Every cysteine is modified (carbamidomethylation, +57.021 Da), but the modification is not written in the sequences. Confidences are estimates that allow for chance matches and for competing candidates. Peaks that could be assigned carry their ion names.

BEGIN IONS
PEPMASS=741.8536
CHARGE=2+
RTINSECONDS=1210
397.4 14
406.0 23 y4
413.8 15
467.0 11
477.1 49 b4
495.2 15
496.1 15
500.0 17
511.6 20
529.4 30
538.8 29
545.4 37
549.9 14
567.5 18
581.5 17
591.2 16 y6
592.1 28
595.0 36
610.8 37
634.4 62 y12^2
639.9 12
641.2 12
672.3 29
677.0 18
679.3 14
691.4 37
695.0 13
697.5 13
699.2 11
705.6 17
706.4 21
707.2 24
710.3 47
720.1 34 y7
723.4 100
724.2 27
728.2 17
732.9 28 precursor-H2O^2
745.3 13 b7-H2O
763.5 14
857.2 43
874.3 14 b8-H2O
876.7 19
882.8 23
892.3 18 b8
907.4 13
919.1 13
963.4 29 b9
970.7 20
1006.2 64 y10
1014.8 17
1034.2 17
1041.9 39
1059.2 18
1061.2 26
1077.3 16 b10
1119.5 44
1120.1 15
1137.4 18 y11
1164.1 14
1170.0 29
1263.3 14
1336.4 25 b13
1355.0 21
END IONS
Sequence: LTMMSQAEANSATK - 0.99
Calculated mass: 1481.6854 Da
Error: +4.9 ppm
Share of listed intensity explained: 26%
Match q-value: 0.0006
Protein match: Membrane protein insertase YidC (yidC, A0A2T5IIH7)
Precursor neutral mass: 1481.693 Da

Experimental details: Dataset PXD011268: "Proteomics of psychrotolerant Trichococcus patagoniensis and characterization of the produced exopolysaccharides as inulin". Source species: Trichococcus patagoniensis. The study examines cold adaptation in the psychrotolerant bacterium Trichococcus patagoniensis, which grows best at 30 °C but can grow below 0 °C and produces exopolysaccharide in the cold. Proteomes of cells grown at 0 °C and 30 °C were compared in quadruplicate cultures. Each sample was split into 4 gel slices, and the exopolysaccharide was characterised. Sample details: strain: DSM 18806T; material: cells; treatment: growth at 30 °C; extract: French press lysate, in-gel tryptic digest; fraction: gel slice c. Protein digestion was performed with trypsin. Mass spectrometer LTQ Orbitrap, fragmentation CID. Expect fragment mass errors of up to 0.5 m/z.